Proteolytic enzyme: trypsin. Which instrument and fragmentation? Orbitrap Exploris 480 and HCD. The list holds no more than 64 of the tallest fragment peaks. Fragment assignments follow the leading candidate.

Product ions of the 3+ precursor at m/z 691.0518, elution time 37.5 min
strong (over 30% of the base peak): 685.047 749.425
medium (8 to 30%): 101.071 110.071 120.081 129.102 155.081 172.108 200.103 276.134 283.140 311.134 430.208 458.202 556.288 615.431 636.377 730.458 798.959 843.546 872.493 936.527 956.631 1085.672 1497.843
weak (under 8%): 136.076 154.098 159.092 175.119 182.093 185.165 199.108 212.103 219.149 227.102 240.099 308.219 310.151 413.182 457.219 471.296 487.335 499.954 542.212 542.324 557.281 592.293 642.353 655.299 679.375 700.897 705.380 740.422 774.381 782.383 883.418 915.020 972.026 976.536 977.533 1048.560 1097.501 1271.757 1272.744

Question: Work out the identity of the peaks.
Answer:
a1 101.071
imm F 120.081
y1-H2O 129.102
imm W 159.092
a2 172.108
b2-H2O 182.093
internal PE-CO 199.108
b2 200.103
internal PE 227.102
b3-NH3 240.099
internal GAF 276.134
y5^2 308.219
b4-H2O 310.151
b4-NH3 311.134
internal PEW 413.182
b5-H2O 457.219
b5-NH3 458.202
y4 487.335
b6-H2O 556.288
y5 615.431
y10^2 636.377
precursor-H2O^3 685.047
y11^2 700.897
y6 730.458
y12-H2O^2 740.422
y12^2 749.425
b8-H2O 782.383
y13^2 798.959
y7 843.546
y14^2 872.493
y16^2 936.527
y8 956.631
y9 1085.672
b10-H2O 1097.501
y10 1271.757
y12 1497.843

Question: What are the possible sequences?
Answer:
#1 QAGAFVPEWELLDKAIRK, 0.99

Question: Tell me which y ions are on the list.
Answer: y4, y5, y6, y7, y8, y9, y10, y11, y12, y13, y14 and y16.

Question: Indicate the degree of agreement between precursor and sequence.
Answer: A theoretical m/z of 691.0493 puts the error at +3.6 ppm.

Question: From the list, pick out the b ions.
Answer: b2.